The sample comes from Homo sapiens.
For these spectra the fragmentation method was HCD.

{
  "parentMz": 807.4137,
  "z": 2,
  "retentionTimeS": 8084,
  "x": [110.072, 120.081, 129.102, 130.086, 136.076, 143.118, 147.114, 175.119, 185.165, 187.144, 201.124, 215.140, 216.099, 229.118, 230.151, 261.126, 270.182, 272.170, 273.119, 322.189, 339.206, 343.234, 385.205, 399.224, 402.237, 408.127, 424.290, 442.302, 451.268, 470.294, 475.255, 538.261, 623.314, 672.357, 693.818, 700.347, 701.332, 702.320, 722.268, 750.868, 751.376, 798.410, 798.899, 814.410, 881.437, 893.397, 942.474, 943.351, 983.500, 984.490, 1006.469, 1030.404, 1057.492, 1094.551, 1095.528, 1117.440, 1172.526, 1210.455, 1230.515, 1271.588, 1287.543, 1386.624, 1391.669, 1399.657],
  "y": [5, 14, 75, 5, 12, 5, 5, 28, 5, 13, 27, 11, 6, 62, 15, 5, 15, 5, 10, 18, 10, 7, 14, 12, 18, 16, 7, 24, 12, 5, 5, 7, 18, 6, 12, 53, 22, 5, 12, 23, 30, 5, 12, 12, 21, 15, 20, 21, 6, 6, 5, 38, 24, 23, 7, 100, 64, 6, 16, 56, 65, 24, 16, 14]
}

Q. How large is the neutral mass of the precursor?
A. The neutral mass is 1612.813 Da, from (m/z − 1.00728) × 2.

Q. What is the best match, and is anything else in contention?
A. LTKVDDQIYSEFR [very strong]

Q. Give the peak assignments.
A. {"175.119": "y1", "322.189": "y2", "538.261": "y4", "701.332": "y5", "814.410": "y6", "942.474": "y7", "1057.492": "y8", "1172.526": "y9", "1271.588": "y10", "700.347": "y11²⁺", "750.868": "y12²⁺", "215.140": "b2", "343.234": "b3", "442.302": "b4", "672.357": "b6", "424.290": "b4-H2O", "187.144": "a2", "798.410": "precursor-H2O²⁺", "798.899": "precursor-NH3²⁺", "120.081": "imm(F)", "136.076": "imm(Y)", "751.376": "y12²⁺ iso1"}

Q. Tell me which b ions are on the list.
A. b2, b3, b4 and b6.

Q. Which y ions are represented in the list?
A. y1, y2, y4, y5, y6, y7, y8, y9, y10, y11 and y12.

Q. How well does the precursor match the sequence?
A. The m/z calculates to 807.4121, so the error is +2.0 ppm.